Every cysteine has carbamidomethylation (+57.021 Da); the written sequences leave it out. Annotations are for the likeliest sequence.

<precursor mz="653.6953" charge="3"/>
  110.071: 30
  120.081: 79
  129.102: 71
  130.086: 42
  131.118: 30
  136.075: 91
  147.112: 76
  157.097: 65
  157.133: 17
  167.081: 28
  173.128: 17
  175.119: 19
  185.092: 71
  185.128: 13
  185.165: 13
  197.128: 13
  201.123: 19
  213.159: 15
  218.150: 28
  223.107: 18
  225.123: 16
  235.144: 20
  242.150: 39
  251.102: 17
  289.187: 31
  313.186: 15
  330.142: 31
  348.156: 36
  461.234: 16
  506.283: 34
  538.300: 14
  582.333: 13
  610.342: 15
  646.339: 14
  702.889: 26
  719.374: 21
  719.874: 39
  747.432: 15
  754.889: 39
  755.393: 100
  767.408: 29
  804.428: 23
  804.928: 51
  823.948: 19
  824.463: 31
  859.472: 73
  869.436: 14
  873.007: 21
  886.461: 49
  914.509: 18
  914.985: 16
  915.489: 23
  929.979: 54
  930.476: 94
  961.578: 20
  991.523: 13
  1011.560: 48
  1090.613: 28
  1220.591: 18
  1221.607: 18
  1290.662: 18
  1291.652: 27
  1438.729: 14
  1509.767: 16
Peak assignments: 147.11 is y1; 747.43 is y6; 961.58 is y8; 1090.61 is y9; 702.89 is y12²⁺; 767.41 is y13²⁺; 823.95 is y14²⁺; 859.47 is y15²⁺; 242.15 is b2; 313.19 is b3; 129.10 is y1-H2O; 130.09 is y1-NH3; 914.99 is y16-NH3²⁺; 225.12 is b2-NH3; 915.49 is y16-NH3²⁺ M+1
Shortlist:
- IQALESNLETLLTRETK, probability 0.99
Molecular formula: C84H147N23O30
Bond coverage: 8 of 16
Protein: TBC1 domain family member 4 (Tbc1d4, Q8BYJ6)
Position in protein: 1236-1252
Species: Mus musculus

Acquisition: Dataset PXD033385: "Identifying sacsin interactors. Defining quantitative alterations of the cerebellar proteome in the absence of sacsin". Species in the dataset: Homo sapiens and Mus musculus. Sample details: strain: C57BL/6; material: cerebellum; genotype: wild type; extract: whole tissue lysate (8 M urea); method: Orbitrap Exploris 480. The peptides result from digestion with trypsin. Fragment ions were generated by HCD.